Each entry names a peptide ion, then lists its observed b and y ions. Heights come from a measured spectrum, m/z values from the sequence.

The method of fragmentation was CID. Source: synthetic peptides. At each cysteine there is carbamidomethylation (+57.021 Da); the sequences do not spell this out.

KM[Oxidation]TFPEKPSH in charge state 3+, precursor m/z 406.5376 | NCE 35
<peaks>
MZ 340.162 INT 100 (y3)
MZ 156.077 INT 71 (y1)
MZ 545.255 INT 65 (y9^2)
MZ 347.680 INT 59 (y6^2)
MZ 468.257 INT 59 (y4)
MZ 524.254 INT 50 (b4)
MZ 694.352 INT 44 (y6)
MZ 750.349 INT 24 (b6)
MZ 488.252 INT 21 (b8^2)
MZ 471.738 INT 18 (y8^2)
MZ 377.185 INT 15 (b3)
MZ 421.214 INT 15 (y7^2)
MZ 597.299 INT 15 (y5)
MZ 234.632 INT 12 (y4^2)
MZ 243.109 INT 12 (y2)
MZ 531.768 INT 12 (b9^2)
MZ 276.138 INT 6 (b2)
MZ 439.726 INT 6 (b7^2)
MZ 841.420 INT 6 (y7)
MZ 170.584 INT 3 (y3^2)
MZ 311.157 INT 3 (b5^2)
</peaks>

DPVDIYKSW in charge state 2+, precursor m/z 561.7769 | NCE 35
<peaks>
MZ 811.398 INT 100 (y6)
MZ 540.266 INT 71 (b5)
MZ 583.287 INT 64 (y4)
MZ 427.182 INT 52 (b4)
MZ 696.372 INT 46 (y5)
MZ 312.155 INT 44 (b3)
MZ 205.097 INT 42 (y1)
MZ 918.457 INT 42 (b8)
MZ 292.129 INT 24 (y2)
MZ 420.224 INT 20 (y3)
MZ 459.732 INT 20 (b8^2)
MZ 504.263 INT 17 (y8^2)
MZ 703.330 INT 17 (b6)
MZ 910.467 INT 17 (y7)
MZ 831.425 INT 16 (b7)
MZ 455.737 INT 13 (y7^2)
MZ 213.087 INT 9 (b2)
MZ 416.216 INT 4 (b7^2)
</peaks>

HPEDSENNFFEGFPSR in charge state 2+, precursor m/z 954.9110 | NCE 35
<peaks>
MZ 886.382 INT 100 (y15^2)
MZ 1674.703 INT 56 (y14)
MZ 1430.634 INT 44 (y12)
MZ 1545.661 INT 41 (y13)
MZ 563.294 INT 34 (y5)
MZ 359.204 INT 19 (y3)
MZ 839.405 INT 19 (y7)
MZ 923.349 INT 19 (b8)
MZ 1214.559 INT 15 (y10)
MZ 1346.528 INT 15 (b11)
MZ 692.336 INT 13 (y6)
MZ 1550.618 INT 12 (b13)
MZ 986.473 INT 10 (y8)
MZ 695.263 INT 9 (b6)
MZ 1100.516 INT 9 (y9)
MZ 1070.417 INT 7 (b9)
MZ 479.188 INT 6 (b4)
MZ 824.339 INT 6 (b14^2)
MZ 867.855 INT 6 (b15^2)
MZ 506.272 INT 4 (y4)
MZ 550.762 INT 4 (y9^2)
MZ 672.304 INT 4 (y11^2)
MZ 773.334 INT 4 (y13^2)
MZ 809.306 INT 4 (b7)
MZ 837.855 INT 4 (y14^2)
MZ 1217.486 INT 4 (b10)
MZ 1343.601 INT 4 (y11)
MZ 1771.756 INT 4 (y15)
MZ 462.178 INT 3 (b8^2)
MZ 493.740 INT 3 (y8^2)
MZ 535.712 INT 3 (b9^2)
MZ 673.768 INT 3 (b11^2)
MZ 702.279 INT 3 (b12^2)
MZ 715.820 INT 3 (y12^2)
MZ 1403.550 INT 3 (b12)
MZ 566.221 INT 1 (b5)
MZ 1734.703 INT 1 (b15)
</peaks>

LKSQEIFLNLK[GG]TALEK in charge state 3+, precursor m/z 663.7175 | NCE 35
<peaks>
MZ 874.483 INT 100 (y14^2)
MZ 561.324 INT 95 (y5)
MZ 803.462 INT 81 (y6)
MZ 645.874 INT 61 (y10^2)
MZ 846.472 INT 46 (b7)
MZ 714.914 INT 42 (b11^2)
MZ 458.777 INT 34 (y7^2)
MZ 699.404 INT 34 (b6)
MZ 959.556 INT 34 (b8)
MZ 1030.589 INT 34 (y8)
MZ 515.798 INT 33 (y8^2)
MZ 857.499 INT 29 (b14^2)
MZ 916.546 INT 29 (y7)
MZ 460.277 INT 27 (y4)
MZ 572.340 INT 22 (y9^2)
MZ 1073.599 INT 21 (b9)
MZ 389.239 INT 20 (y3)
MZ 242.186 INT 16 (b2)
MZ 586.320 INT 16 (b5)
MZ 922.020 INT 15 (b15^2)
MZ 702.417 INT 14 (y11^2)
MZ 402.235 INT 13 (y6^2)
MZ 800.956 INT 13 (b13^2)
MZ 276.155 INT 12 (y2)
MZ 593.845 INT 11 (b10^2)
MZ 938.531 INT 9 (y15^2)
MZ 1186.683 INT 9 (b10)
MZ 537.303 INT 8 (b9^2)
MZ 765.438 INT 8 (b12^2)
MZ 830.967 INT 8 (y13^2)
MZ 1143.673 INT 8 (y9)
MZ 457.277 INT 7 (b4)
MZ 766.938 INT 7 (y12^2)
MZ 1290.742 INT 7 (y10)
MZ 480.282 INT 6 (b8^2)
MZ 423.740 INT 4 (b7^2)
MZ 329.218 INT 2 (b3)
MZ 281.166 INT 1 (y5^2)
MZ 1403.826 INT 1 (y11)
</peaks>

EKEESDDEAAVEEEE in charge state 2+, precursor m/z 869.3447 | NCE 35
<peaks>
MZ 1203.501 INT 100 (b11)
MZ 1332.544 INT 76 (b12)
MZ 795.818 INT 58 (b14^2)
MZ 1104.433 INT 42 (b10)
MZ 1461.586 INT 39 (b13)
MZ 535.188 INT 34 (y4)
MZ 634.257 INT 29 (y5)
MZ 705.294 INT 29 (y6)
MZ 731.297 INT 26 (b13^2)
MZ 1033.396 INT 26 (b9)
MZ 776.331 INT 25 (y7)
MZ 833.316 INT 22 (b7)
MZ 962.359 INT 19 (b8)
MZ 406.146 INT 16 (y3)
MZ 718.289 INT 14 (b6)
MZ 517.201 INT 13 (b9^2)
MZ 277.103 INT 9 (y2)
MZ 804.823 INT 9 (y14^2)
MZ 905.373 INT 9 (y8)
MZ 666.776 INT 8 (b12^2)
MZ 1222.459 INT 8 (y11)
MZ 1020.400 INT 7 (y9)
MZ 516.230 INT 6 (b4)
MZ 1135.427 INT 5 (y10)
MZ 387.187 INT 4 (b3)
MZ 602.254 INT 4 (b11^2)
MZ 603.262 INT 4 (b5)
MZ 1480.545 INT 4 (y13)
MZ 1351.502 INT 3 (y12)
MZ 481.683 INT 2 (b8^2)
MZ 1590.629 INT 2 (b14)
MZ 552.720 INT 1 (b10^2)
</peaks>

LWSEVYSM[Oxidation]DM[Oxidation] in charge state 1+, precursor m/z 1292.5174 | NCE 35
<peaks>
MZ 678.211 INT 100 (y5)
MZ 1127.471 INT 68 (b9)
MZ 515.148 INT 59 (y4)
MZ 778.377 INT 41 (b6)
MZ 993.354 INT 40 (y8)
MZ 777.279 INT 34 (y6)
MZ 1012.444 INT 31 (b8)
MZ 865.409 INT 15 (b7)
MZ 516.245 INT 11 (b4)
MZ 615.314 INT 10 (b5)
MZ 428.116 INT 9 (y3)
MZ 1179.433 INT 7 (y9)
MZ 906.322 INT 6 (y7)
</peaks>

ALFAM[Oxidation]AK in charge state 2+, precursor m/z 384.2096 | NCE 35
<peaks>
MZ 583.291 INT 100 (y5)
MZ 185.128 INT 30 (b2)
MZ 436.222 INT 11 (y4)
MZ 292.149 INT 7 (y5^2)
MZ 332.197 INT 5 (b3)
MZ 348.691 INT 3 (y6^2)
MZ 365.185 INT 1 (y3)
</peaks>

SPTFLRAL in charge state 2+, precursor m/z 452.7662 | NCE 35
<peaks>
MZ 351.700 INT 100 (b6^2)
MZ 472.324 INT 86 (y4)
MZ 409.250 INT 53 (y7^2)
MZ 619.393 INT 53 (y5)
MZ 720.440 INT 50 (y6)
MZ 360.724 INT 44 (y6^2)
MZ 185.092 INT 26 (b2)
MZ 702.393 INT 26 (b6)
MZ 359.240 INT 22 (y3)
MZ 387.219 INT 22 (b7^2)
MZ 310.200 INT 13 (y5^2)
MZ 433.208 INT 12 (b4)
MZ 203.139 INT 10 (y2)
MZ 773.430 INT 9 (b7)
MZ 546.292 INT 8 (b5)
MZ 286.140 INT 6 (b3)
MZ 817.493 INT 3 (y7)
MZ 132.102 INT 1 (y1)
</peaks>

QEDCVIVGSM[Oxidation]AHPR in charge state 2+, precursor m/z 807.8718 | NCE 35
<peaks>
MZ 771.357 INT 100 (y7)
MZ 870.425 INT 73 (y8)
MZ 983.509 INT 45 (y9)
MZ 272.172 INT 32 (y2)
MZ 1343.572 INT 27 (b12)
MZ 679.321 INT 18 (y12^2)
MZ 621.808 INT 14 (y11^2)
MZ 714.335 INT 14 (y6)
MZ 745.319 INT 14 (b6)
MZ 373.135 INT 9 (b3)
MZ 409.231 INT 9 (y3)
MZ 480.268 INT 9 (y4)
MZ 632.234 INT 9 (b5)
MZ 844.387 INT 9 (b7)
MZ 1082.578 INT 9 (y10)
MZ 1242.608 INT 9 (y11)
MZ 627.303 INT 5 (y5)
MZ 743.842 INT 5 (y13^2)
MZ 1357.635 INT 5 (y12)
</peaks>

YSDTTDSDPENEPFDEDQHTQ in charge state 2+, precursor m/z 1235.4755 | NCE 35
<peaks>
MZ 1116.459 INT 100 (y9)
MZ 1585.640 INT 80 (y13)
MZ 1354.492 INT 28 (b12)
MZ 885.311 INT 26 (b8)
MZ 872.338 INT 14 (y7)
MZ 1787.699 INT 11 (y15)
MZ 683.252 INT 9 (b6)
MZ 757.311 INT 9 (y6)
MZ 1902.726 INT 9 (y16)
MZ 1713.640 INT 8 (b15)
MZ 628.269 INT 7 (y5)
MZ 1111.406 INT 7 (b10)
MZ 1598.613 INT 7 (b14)
MZ 1700.667 INT 7 (y14)
MZ 1153.944 INT 6 (y20^2)
MZ 1359.545 INT 6 (y11)
MZ 1225.449 INT 5 (b11)
MZ 770.284 INT 3 (b7)
MZ 1019.406 INT 3 (y8)
MZ 1052.914 INT 3 (y18^2)
MZ 513.242 INT 2 (y4)
MZ 1002.391 INT 2 (y17^2)
MZ 568.225 INT 1 (b5)
MZ 894.353 INT 1 (y15^2)
MZ 951.867 INT 1 (y16^2)
MZ 1842.682 INT 1 (b16)
</peaks>

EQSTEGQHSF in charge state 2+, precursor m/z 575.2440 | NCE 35
<peaks>
MZ 492.704 INT 100 (b9^2)
MZ 390.177 INT 97 (y3)
MZ 518.236 INT 88 (y4)
MZ 760.311 INT 81 (b7)
MZ 446.693 INT 56 (y8^2)
MZ 510.723 INT 53 (y9^2)
MZ 1020.438 INT 31 (y9)
MZ 892.380 INT 28 (y8)
MZ 632.252 INT 22 (b6)
MZ 704.300 INT 22 (y6)
MZ 258.108 INT 19 (b2)
MZ 805.348 INT 19 (y7)
MZ 345.140 INT 16 (b3)
MZ 253.118 INT 12 (y2)
MZ 449.188 INT 9 (b8^2)
MZ 166.086 INT 6 (y1)
MZ 352.654 INT 6 (y6^2)
MZ 575.257 INT 6 (y5)
MZ 897.370 INT 6 (b8)
MZ 984.402 INT 6 (b9)
</peaks>

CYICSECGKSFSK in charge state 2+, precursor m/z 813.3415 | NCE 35
<peaks>
MZ 1189.498 INT 100 (y10)
MZ 1029.467 INT 69 (y9)
MZ 651.794 INT 46 (y11^2)
MZ 1302.582 INT 46 (y11)
MZ 437.185 INT 39 (b3)
MZ 468.245 INT 33 (y4)
MZ 324.101 INT 27 (b2)
MZ 653.362 INT 20 (y6)
MZ 942.435 INT 19 (y8)
MZ 1030.343 INT 18 (b8)
MZ 1392.538 INT 15 (b11)
MZ 595.252 INT 13 (y10^2)
MZ 733.326 INT 12 (y12^2)
MZ 1158.438 INT 11 (b9)
MZ 597.216 INT 10 (b4)
MZ 1479.570 INT 9 (b12)
MZ 381.213 INT 8 (y3)
MZ 1245.470 INT 8 (b10)
MZ 579.722 INT 6 (b9^2)
MZ 596.340 INT 6 (y5)
MZ 973.321 INT 5 (b7)
MZ 740.289 INT 4 (b12^2)
MZ 234.145 INT 3 (y2)
MZ 623.238 INT 3 (b10^2)
MZ 684.248 INT 3 (b5)
MZ 471.721 INT 1 (y8^2)
MZ 1465.645 INT 1 (y12)
</peaks>

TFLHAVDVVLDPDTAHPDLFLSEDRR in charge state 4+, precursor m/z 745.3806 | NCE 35
<peaks>
MZ 884.934 INT 100 (y15^2)
MZ 590.292 INT 67 (y15^3)
MZ 942.448 INT 33 (y16^2)
MZ 982.536 INT 23 (b9)
MZ 883.467 INT 22 (b8)
MZ 728.371 INT 15 (y12^2)
MZ 998.990 INT 15 (y17^2)
MZ 1210.647 INT 15 (b11)
MZ 666.329 INT 14 (y17^3)
MZ 669.372 INT 14 (b6)
MZ 778.894 INT 9 (y13^2)
MZ 628.634 INT 8 (y16^3)
MZ 873.105 INT 8 (y23^3)
MZ 624.323 INT 7 (y10^2)
MZ 692.852 INT 7 (y11^2)
MZ 836.408 INT 7 (y14^2)
MZ 491.771 INT 6 (b9^2)
MZ 519.599 INT 6 (y13^3)
MZ 910.800 INT 6 (y24^3)
MZ 699.352 INT 5 (y18^3)
MZ 784.399 INT 5 (b7)
MZ 1095.620 INT 5 (b10)
MZ 442.237 INT 4 (b8^2)
MZ 499.266 INT 4 (b4)
MZ 570.303 INT 4 (b5)
MZ 605.827 INT 4 (b11^2)
MZ 827.419 INT 4 (y22^3)
MZ 845.092 INT 4 (b23^3)
MZ 866.439 INT 4 (b16^2)
MZ 518.283 INT 3 (y8^2)
MZ 548.313 INT 3 (b10^2)
MZ 803.740 INT 3 (y21^3)
MZ 922.474 INT 3 (y7)
MZ 331.220 INT 2 (y2)
MZ 388.206 INT 2 (y6^2)
MZ 462.237 INT 2 (y11^3)
MZ 557.941 INT 2 (y14^3)
MZ 648.655 INT 2 (b18^3)
MZ 654.353 INT 2 (b12^2)
MZ 686.349 INT 2 (b19^3)
MZ 735.372 INT 2 (b20^3)
MZ 935.468 INT 2 (b25^3)
MZ 972.479 INT 2 (b18^2)
MZ 1035.558 INT 2 (y8)
MZ 1048.524 INT 2 (y18^2)
MZ 1098.058 INT 2 (y19^2)
MZ 1102.555 INT 2 (b20^2)
MZ 1324.648 INT 2 (b24^2)
MZ 1439.230 INT 2 (y25^2)
MZ 575.290 INT 1 (y4)
MZ 610.312 INT 1 (b17^3)
MZ 662.322 INT 1 (y5)
MZ 711.867 INT 1 (b13^2)
MZ 732.375 INT 1 (y19^3)
MZ 773.067 INT 1 (b21^3)
MZ 797.909 INT 1 (b15^2)
</peaks>